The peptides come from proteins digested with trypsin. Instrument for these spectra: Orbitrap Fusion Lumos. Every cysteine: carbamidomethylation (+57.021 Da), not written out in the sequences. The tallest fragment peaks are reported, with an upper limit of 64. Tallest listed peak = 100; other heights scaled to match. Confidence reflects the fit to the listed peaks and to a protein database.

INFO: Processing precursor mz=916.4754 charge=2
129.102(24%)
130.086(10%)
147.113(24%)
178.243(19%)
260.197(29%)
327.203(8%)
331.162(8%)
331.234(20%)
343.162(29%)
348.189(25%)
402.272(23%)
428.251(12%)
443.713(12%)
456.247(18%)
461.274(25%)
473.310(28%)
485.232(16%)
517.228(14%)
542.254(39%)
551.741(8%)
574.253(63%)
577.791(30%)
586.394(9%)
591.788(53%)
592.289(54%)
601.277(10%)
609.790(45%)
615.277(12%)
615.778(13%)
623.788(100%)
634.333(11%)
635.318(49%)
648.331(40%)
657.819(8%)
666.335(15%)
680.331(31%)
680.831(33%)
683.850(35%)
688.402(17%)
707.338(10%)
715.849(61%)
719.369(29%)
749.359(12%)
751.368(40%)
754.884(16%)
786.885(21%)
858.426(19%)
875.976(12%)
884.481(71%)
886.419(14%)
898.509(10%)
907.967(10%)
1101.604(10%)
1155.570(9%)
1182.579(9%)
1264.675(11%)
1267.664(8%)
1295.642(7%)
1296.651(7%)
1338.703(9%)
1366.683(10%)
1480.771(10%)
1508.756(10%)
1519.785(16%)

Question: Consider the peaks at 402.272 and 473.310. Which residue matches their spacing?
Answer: A difference of 71.038 is observed; it matches alanine (A), residue mass 71.037.

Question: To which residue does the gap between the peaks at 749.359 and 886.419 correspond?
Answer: With a residue mass of 137.059, histidine (H) matches the gap of 137.060.

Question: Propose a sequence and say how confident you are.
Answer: RVYTDNHM(+15.99)NVIAAALK
How sure: almost certain, 99%
Alternatives: none close

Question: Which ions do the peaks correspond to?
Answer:
b(10)^2 623.79
p-CH4SO^2 884.48
b(9)^2 574.25
b(12)^2 715.85
b(5) 635.32
b(13)^2 751.37
y(12)-NH3^2 648.33
b(11)^2 M+1 680.83
b(11)^2 680.33
y(2) 260.20
y(5) 473.31
y(1) 147.11
y(1)-H2O 129.10
y(4) 402.27
b(14)^2 786.89
y(3) 331.23
a(7) 858.43
b(8)^2 517.23
b(7) 886.42
b(10)-NH3^2 M+1 615.78
b(6) 749.36
b(10)-NH3^2 615.28
b(12)-NH3^2 707.34
p-NH3^2 907.97
y(1)-NH3 130.09
b(12)-CH4SO 1366.68
b(14)-CH4SO 1508.76
y(6) 586.39
internal NVI 327.20
y(12)-NH3 M+1 1296.65
y(12)-NH3 1295.64

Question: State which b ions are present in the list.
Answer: b5, b6, b7, b8, b9, b10, b11, b12, b13 and b14.

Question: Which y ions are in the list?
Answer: y1, y2, y3, y4, y5 and y6.

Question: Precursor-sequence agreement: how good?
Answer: m/z calculated: 916.4778. Resulting error: -2.6 ppm.

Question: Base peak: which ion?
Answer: m/z 623.788 = b(10)^2; the first 10 residues (RVYTDNHMNV), charge 2+.